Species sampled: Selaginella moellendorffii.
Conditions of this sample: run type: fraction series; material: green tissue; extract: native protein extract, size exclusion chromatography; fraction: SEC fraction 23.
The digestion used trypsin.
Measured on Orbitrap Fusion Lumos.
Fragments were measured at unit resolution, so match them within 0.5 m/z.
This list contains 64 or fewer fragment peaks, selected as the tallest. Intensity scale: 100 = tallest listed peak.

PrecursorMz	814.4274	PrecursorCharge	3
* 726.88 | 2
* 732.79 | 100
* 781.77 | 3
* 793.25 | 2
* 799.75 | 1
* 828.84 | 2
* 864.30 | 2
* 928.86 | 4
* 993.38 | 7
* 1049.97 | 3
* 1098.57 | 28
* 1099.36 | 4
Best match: VFPLEEAAQALQLMVANQHFGK
ID confidence: 90%
Next best: none
Formula: C111H173N29O31S
Theoretical neutral mass: 2440.2573 Da
Precursor mass error: +1.3 ppm
Cleavages seen: 5 of 21
Measured neutral mass: 2440.260 Da
Order taken from the database: E6-K22
Annotation: 928.86 [y17++]; 993.38 [y18++]; 1049.97 [y19++]; 732.79 [y20+++]; 781.77 [y21+++]